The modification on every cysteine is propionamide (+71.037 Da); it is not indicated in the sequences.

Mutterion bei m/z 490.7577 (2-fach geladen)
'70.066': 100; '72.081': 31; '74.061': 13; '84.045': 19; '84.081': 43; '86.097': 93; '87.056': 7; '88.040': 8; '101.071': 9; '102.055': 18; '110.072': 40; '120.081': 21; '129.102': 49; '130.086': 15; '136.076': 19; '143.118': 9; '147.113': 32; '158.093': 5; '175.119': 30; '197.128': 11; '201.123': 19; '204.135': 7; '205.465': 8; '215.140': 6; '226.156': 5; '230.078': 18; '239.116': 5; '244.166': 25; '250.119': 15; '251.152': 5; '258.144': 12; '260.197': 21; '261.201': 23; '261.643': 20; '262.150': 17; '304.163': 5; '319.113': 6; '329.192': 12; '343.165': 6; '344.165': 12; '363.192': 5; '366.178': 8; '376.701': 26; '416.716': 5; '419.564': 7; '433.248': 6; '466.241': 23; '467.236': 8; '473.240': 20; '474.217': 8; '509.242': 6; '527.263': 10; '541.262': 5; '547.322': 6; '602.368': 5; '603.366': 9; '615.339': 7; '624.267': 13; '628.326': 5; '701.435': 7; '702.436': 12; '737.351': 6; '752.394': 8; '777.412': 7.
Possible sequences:
1. DIHEELPK (99%)
Elemental formula: C43H69N11O15
Bonds covered: 6 of 7
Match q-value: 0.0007
Species: Homo sapiens
Fragment ions: 70.07 imm(P) | 84.05 imm(E-H2O) | 84.08 imm(K-NH3) | 86.10 imm(L/I) | 88.04 a1 | 102.06 imm(E) | 110.07 imm(H) | 129.10 y1-H2O | 130.09 y1-NH3 | 147.11 y1 | 201.12 a2 | 226.16 y2-H2O | 244.17 y2 | 366.18 b3 | 376.70 y6 2+ | 433.25 y7 2+ | 615.34 y5 | 624.27 b5 | 737.35 b6 | 752.39 y6

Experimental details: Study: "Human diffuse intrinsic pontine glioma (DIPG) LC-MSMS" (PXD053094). The origin of the sample is Homo sapiens. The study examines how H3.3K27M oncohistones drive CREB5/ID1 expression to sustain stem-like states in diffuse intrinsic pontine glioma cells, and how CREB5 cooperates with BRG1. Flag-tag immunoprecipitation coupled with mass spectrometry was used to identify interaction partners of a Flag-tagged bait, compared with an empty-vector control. Enzyme used for proteolysis: trypsin. Spectra were recorded on Q Exactive HF using HCD fragmentation.